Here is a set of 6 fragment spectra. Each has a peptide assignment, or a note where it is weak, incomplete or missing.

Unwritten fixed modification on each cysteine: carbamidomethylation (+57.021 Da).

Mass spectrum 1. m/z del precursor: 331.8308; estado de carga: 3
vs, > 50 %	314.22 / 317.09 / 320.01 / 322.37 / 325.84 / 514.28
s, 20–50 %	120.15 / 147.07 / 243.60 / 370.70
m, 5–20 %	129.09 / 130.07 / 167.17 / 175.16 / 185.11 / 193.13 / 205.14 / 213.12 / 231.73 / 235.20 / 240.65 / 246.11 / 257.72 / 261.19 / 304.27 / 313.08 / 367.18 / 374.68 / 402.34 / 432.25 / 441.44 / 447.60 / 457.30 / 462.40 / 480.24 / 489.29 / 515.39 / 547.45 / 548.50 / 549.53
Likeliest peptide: NHDFFSVK
Certainty: 99%
Calculated mass: 992.4716 Da
Mass error: -1.0 ppm
Intensity explained: 56%
Stretches of unproven order: N1-D3
Peak identities: immonium F at 120.15, y1-H2O+ at 129.09, y1-NH3+ at 130.07, y1+ at 147.07, y3++ at 167.17, y4-H2O++ at 231.73, b2-NH3+ at 235.20, y4++ at 240.65, y2+ at 246.11, b4++ at 257.72, y5++ at 314.22, b5-H2O++ at 322.37, p-H2O+++ at 325.84, b3+ at 367.18, b6++ at 374.68, y4+ at 480.24, b4+ at 514.28, b4+ isotope at 515.39

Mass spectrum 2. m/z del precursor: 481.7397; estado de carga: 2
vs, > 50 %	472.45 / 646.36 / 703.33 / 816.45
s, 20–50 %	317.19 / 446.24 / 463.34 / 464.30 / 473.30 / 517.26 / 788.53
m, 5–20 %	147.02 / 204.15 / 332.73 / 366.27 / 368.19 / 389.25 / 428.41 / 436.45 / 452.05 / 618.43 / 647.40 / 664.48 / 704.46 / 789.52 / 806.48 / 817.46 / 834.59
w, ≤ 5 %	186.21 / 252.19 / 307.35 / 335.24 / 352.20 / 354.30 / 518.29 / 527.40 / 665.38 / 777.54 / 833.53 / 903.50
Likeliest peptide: RCAEEGIK
Certainty: 99%
Calculated mass: 961.4651 Da
Mass error: -0.3 ppm
Intensity explained: 61%
Stretches of unproven order: A3-E4, E5-G6
Peak identities: y1+ at 147.02, b2+ or y3+ at 317.19, b6++ at 352.20, y4+ at 446.24, p-H2O++ at 472.45, b4+ at 517.26, b4+ isotope at 518.29, y6+ at 646.36, y6+ isotope at 647.40, b6+ at 703.33, b6+ isotope at 704.46, y7+ at 806.48, b7+ at 816.45, b7+ isotope at 817.46

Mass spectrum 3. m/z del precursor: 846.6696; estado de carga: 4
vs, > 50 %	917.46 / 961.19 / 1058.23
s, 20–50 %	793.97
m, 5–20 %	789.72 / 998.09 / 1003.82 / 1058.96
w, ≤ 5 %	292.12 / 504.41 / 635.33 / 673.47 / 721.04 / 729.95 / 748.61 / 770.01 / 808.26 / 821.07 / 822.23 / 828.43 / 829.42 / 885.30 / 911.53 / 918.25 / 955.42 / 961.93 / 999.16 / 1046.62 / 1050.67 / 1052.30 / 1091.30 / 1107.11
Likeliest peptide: LVYQMPTEDESREYLALGLQSIWDENKR
Certainty: 90%
Calculated mass: 3382.6504 Da
Mass error: -0.3 ppm
Intensity explained: 76%
Stretches of unproven order: L1-V2, P6-E13, Y14-R28
Peak identities: b5+ at 635.33, b13++ at 789.72, y23+++ at 917.46, y24+++ at 961.19, y25+++ at 1003.82, y26+++ at 1058.23

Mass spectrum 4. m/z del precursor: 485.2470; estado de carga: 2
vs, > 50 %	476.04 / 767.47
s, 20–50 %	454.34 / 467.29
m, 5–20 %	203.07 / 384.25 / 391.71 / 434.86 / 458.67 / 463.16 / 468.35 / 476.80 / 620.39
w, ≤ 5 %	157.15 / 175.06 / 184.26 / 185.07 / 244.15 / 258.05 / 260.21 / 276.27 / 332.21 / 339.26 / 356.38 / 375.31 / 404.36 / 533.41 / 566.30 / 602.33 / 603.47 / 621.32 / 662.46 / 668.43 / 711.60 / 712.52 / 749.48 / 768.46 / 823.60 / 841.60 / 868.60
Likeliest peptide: TTFSEKEK
Certainty: 99%
Calculated mass: 968.4815 Da
Mass error: -2.1 ppm
Intensity explained: 62%
Stretches of unproven order: S4-E5
Peak identities: a2+ at 175.06, b2+ at 203.07, y2+ at 276.27, b3-H2O+ at 332.21, y6-H2O++ at 375.31, y6++ at 384.25, y3+ at 404.36, y7++ at 434.86, p-H2O++ at 476.04, b5+ at 566.30, y5+ at 620.39, y5+ isotope at 621.32, y6-H2O+ at 749.48, y6+ at 767.47, y6+ isotope at 768.46, b7+ at 823.60

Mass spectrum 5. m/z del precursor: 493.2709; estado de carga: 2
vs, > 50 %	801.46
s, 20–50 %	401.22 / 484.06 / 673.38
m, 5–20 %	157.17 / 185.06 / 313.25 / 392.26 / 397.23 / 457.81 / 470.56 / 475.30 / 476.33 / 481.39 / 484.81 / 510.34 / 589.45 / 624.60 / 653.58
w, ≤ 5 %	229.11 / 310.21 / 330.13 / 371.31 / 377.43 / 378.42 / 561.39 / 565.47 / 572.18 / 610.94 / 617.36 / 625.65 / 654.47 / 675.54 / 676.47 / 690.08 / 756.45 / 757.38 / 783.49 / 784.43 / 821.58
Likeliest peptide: AIQYLSYK
Certainty: 99%
Calculated mass: 984.5280 Da
Mass error: -0.8 ppm
Intensity explained: 76%
Stretches of unproven order: Y7-K8
Peak identities: a2+ at 157.17, b2+ at 185.06, y2+ at 310.21, b3+ at 313.25, y6-H2O++ at 392.26, y3+ at 397.23, y6++ at 401.22, y7++ at 457.81, b4+ at 476.33, p-H2O++ at 484.06, y4+ at 510.34, a5+ at 561.39, b5+ at 589.45, y5+ at 673.38, y6-H2O+ at 783.49, y6-NH3+ at 784.43, y6+ at 801.46, b7-H2O+ at 821.58

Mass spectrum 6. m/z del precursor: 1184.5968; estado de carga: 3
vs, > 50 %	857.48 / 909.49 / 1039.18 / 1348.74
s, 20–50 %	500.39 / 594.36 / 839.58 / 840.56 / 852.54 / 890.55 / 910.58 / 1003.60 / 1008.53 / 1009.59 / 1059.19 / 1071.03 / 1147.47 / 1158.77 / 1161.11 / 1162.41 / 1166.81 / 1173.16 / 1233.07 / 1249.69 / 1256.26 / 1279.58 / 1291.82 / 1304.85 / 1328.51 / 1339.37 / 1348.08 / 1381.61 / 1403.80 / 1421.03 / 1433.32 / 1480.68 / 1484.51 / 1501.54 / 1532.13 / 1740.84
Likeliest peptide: EALQNSTLPMFGTCAGLIVLAQDIVGEEGYLNK
Certainty: 60%
Peak identities: y5+ at 594.36, y7+ at 852.54, b8+ at 857.48, y8+ at 909.49, y8+ isotope at 910.58, y9+ at 1008.53, b20++ at 1059.19, b22++ at 1158.77, y25++ at 1348.08

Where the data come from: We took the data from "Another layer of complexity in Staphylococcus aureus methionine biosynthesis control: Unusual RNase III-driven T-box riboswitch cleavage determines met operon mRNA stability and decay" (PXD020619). Organism of origin: Staphylococcus aureus subsp. aureus str. Newman. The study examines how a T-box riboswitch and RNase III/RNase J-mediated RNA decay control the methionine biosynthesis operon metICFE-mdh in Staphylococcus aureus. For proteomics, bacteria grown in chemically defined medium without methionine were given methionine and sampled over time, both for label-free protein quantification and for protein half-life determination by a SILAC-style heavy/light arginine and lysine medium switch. Peptides were generated by digestion with trypsin. The fragment scans are low resolution (about ±0.5 m/z).